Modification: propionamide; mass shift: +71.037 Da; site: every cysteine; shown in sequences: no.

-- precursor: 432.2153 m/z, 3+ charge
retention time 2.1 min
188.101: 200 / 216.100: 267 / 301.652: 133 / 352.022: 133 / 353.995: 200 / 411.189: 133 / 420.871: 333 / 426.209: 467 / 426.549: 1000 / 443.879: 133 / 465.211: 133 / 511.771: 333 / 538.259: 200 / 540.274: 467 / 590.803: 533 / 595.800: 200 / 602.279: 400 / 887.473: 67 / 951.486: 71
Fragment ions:
465.211  y4
602.279  y5 +H
951.486  y8 +VLH
511.771  y9^2 +A
540.274  y10^2 +G
590.803  y11^2 +T
216.100  b2 +NT
887.473  b9
188.101  a2
426.209  precursor-H2O^3
426.549  precursor-NH3^3
ID: NTGAVLHHGNM(ox)K (0.99)
Modified residues: oxidation on M11
Formula: C53H87N19O17S
Theoretical neutral mass: 1293.6248 Da
Precursor mass error: -0.6 ppm
Share of listed intensity explained: 73%
Backbone bonds with an ion: 7 of 11
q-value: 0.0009

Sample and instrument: The biological source of the sample is Dicentrarchus labrax. The sample: run type: pooled QC. The sample was digested using trypsin. Which instrument? TripleTOF 5600.